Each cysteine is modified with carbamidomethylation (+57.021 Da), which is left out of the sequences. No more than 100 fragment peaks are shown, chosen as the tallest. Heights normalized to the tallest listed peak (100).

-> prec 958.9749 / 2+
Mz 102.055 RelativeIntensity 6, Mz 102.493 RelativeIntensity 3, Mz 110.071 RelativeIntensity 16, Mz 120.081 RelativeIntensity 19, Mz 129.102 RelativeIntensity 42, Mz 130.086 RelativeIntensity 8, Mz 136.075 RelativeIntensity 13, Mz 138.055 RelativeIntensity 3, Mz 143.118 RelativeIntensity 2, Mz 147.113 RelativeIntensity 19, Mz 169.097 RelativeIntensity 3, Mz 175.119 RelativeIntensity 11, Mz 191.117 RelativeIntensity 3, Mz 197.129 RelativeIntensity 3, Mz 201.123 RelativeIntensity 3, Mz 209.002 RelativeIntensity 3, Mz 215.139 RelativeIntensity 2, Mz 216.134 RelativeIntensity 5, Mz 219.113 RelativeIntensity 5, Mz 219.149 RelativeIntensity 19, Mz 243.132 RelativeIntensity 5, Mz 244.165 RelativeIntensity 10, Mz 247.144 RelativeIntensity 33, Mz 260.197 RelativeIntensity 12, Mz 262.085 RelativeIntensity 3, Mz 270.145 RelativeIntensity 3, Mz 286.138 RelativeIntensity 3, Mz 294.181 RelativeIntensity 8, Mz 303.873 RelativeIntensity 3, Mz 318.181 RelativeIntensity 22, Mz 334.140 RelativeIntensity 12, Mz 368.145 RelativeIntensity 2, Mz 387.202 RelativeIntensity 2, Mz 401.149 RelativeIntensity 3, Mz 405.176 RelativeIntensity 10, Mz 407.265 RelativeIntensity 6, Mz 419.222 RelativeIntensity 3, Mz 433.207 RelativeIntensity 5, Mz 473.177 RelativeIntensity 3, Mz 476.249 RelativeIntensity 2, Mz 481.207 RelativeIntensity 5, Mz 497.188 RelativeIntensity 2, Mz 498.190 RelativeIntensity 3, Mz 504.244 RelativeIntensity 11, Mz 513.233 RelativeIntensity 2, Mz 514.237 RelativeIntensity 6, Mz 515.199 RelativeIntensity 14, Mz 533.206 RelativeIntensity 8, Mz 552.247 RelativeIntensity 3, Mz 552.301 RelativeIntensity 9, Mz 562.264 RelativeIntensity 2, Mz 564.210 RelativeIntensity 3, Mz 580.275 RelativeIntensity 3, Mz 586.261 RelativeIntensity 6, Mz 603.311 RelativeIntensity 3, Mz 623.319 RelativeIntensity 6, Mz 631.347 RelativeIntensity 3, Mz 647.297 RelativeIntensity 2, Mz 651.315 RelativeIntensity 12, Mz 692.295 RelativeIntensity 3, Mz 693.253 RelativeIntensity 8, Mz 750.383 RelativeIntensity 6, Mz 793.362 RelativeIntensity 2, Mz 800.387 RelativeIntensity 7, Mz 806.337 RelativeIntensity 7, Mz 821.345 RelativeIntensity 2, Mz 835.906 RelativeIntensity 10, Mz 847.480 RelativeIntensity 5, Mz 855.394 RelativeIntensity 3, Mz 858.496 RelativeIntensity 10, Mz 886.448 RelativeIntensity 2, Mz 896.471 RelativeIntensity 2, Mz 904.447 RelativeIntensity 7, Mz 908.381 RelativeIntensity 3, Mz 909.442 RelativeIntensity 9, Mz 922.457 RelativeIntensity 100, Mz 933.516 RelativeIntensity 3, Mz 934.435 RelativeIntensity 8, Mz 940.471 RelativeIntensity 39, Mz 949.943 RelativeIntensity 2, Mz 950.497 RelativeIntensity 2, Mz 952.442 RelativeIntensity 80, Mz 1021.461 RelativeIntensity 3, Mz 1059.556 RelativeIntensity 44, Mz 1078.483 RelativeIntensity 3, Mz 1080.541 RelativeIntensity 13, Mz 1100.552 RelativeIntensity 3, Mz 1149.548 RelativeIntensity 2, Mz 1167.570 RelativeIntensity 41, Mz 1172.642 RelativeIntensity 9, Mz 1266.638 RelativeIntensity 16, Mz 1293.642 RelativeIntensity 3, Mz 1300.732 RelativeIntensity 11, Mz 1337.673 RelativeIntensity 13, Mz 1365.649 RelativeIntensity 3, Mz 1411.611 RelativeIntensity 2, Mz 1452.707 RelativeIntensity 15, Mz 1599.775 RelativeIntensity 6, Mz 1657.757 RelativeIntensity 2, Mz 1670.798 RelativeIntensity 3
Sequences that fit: {"VFAFDAVSKPGMDYELK": "99%"}
Modifications: none
Calculated mass: 1915.9390 Da
Precursor mass error: -1.9 ppm
Bonds covered: 13 of 16
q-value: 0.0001
Protein: Probable E3 ubiquitin-protein ligase IRF2BPL (IRF2BPL, Q9H1B7)
Position in protein: 402-418
Organism: Homo sapiens
Order taken from the database: G11-D13, Y14-E15
Annotation: 102.055 imm(E); 120.081 imm(F); 129.102 y1-H2O; 130.086 y1-NH3; 136.075 imm(Y); 147.113 y1; 191.117 FA-CO internal; 215.139 EL-CO internal; 216.134 SK internal; 219.113 FA internal; 219.149 a2; 243.132 EL internal; 247.144 b2; 260.197 y2; 286.138 DAV internal; 318.181 b3; 334.140 AFD internal; 401.149 PGMD internal; 405.176 AFDA internal; 433.207 FDAV internal; 481.207 FAFD internal; 552.301 y4; 562.264 b5-H2O; 564.210 PGMDY internal; 580.275 b5; 623.319 a6; 651.315 b6; 693.253 PGMDYE internal; 750.383 b7; 800.387 y14(2+); 835.906 y15(2+); 855.394 y7; 909.442 y16(2+); 934.435 y8-H2O; 952.442 y8; 1080.541 y9; 1167.570 y10; 1266.638 y11; 1337.673 y12; 1365.649 b13; 1452.707 y13; 1599.775 y14; 1657.757 b15; 1670.798 y15

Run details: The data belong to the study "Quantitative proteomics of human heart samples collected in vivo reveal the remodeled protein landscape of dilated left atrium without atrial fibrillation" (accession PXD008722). This one is from Homo sapiens. Experimental condition: material: right atrium biopsy; clinical group: mitral valve regurgitation; fraction: 4. The proteins were cleaved with trypsin. Spectra were acquired by HCD fragmentation; the instrument was Q Exactive.